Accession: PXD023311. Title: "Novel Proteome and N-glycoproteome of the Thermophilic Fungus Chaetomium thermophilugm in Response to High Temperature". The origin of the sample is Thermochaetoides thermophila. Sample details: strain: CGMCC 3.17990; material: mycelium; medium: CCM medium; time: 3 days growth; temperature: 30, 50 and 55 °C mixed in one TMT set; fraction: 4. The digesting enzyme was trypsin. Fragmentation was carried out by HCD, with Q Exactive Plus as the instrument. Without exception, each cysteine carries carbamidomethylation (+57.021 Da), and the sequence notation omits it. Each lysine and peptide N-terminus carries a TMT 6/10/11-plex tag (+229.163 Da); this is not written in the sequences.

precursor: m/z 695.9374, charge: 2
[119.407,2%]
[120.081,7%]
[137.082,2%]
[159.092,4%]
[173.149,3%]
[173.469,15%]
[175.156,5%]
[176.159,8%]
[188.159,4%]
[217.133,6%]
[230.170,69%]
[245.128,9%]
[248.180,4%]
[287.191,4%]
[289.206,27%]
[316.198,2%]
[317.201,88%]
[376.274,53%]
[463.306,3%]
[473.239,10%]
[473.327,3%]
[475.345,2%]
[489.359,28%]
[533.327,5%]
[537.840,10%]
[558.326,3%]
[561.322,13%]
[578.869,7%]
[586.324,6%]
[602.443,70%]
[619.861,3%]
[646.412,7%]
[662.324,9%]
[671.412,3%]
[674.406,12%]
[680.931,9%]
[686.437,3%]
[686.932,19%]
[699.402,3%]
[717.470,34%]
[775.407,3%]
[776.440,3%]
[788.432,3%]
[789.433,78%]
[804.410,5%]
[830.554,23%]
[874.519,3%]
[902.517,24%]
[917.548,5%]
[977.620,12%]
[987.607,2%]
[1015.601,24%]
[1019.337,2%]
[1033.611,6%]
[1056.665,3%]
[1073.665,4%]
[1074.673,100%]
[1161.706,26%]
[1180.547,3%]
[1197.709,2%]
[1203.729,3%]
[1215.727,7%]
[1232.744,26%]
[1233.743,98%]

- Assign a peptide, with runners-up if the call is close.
  SPFLDLLK
Reliability: 99%

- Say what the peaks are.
  imm. F (120.081), internal PF-CO (217.133), tag ion (230.170), internal PF (245.128), a1 (289.206), b1 (317.201), y1 (376.274), internal PFLD (473.239), y2 (489.359), a3 (533.327), y7++ (537.840), b3 (561.322), internal PFLDL (586.324), y3 (602.443), a4 (646.412), b4 (674.406), parent-H2O++ (686.932), internal PFLDLL (699.402), y4 (717.470), b5 (789.433), y5 (830.554), a6 (874.519), b6 (902.517), y6 (977.620), a7 (987.607), b7 (1015.601), y7-H2O (1056.665), y7 (1074.673)

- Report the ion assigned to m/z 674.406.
  The peak at m/z 674.406 comes from b4, that is, the first 4 residues (SPFL), charge 1+.

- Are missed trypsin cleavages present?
  No missed sites.

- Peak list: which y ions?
  y1, y2, y3, y4, y5, y6 and y7.